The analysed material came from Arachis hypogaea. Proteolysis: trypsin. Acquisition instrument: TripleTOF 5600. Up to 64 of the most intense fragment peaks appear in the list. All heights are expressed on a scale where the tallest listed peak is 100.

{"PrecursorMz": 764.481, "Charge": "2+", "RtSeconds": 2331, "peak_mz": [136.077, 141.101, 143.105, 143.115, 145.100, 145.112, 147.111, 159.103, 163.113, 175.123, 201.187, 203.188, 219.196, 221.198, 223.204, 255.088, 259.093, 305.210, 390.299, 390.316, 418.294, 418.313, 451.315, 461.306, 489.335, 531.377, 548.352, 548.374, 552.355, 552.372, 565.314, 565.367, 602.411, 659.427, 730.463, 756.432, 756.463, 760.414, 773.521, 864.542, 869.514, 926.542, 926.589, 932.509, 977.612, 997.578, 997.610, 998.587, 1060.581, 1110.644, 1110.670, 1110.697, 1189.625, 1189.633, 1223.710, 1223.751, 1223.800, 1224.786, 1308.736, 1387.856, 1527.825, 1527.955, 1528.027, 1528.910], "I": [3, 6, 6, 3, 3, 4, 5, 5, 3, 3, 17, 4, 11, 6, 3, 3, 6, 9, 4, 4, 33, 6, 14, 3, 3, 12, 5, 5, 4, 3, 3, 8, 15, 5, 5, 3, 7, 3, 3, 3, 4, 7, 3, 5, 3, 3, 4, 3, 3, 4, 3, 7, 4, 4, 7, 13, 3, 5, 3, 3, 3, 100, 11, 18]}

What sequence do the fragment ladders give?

Neutral precursor mass: 1526.947 Da, from m/z 764.481 at charge 2+.

The y series goes from the C-terminus, and its starting value is water plus a proton (19.018):
y1 451.315: +432.297 = K(+304.21)
y2 552.372: +101.057 = T
y4 756.463: +204.091 = a gap (could be F + G, in either order)
y? 997.610: +241.147 = a gap (could be L/I + Q, in either order)
From the last y ion to the whole peptide (MH+): 530.34 = residues left unassigned

From the N-terminus, the b series, with one proton (1.007) as its origin:
b1 418.294: +417.287 = L/I with the terminal +304.21
b2 531.377: +113.083 = L/I
b3 602.411: +71.034 = A
b4 659.427: +57.016 = G

Across the two ladders, b 659.427 to the complement of y 756.463: 113.07 = L/I

Reading, N- to C-terminus: [iTRAQ8plex]-LLAGL<gap 204.091>TK[iTRAQ8plex] (unresolved stretches are given as masses). Any L could be I.

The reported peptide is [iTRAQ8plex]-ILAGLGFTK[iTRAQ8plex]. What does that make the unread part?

204.091 Da is GF, whose residues add up to 204.090.
Calculated mass 1526.965 Da; observed 1526.947 Da.

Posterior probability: 0.99
Marked peaks: 305.210: intact tag, 390.299: a1, 418.294: b1, 451.315: y1, 531.377: b2, 552.372: y2, 602.411: b3, 659.427: b4, 756.463: y4, 926.542: y6, 997.610: y7, 1110.670: y8, 1527.955: p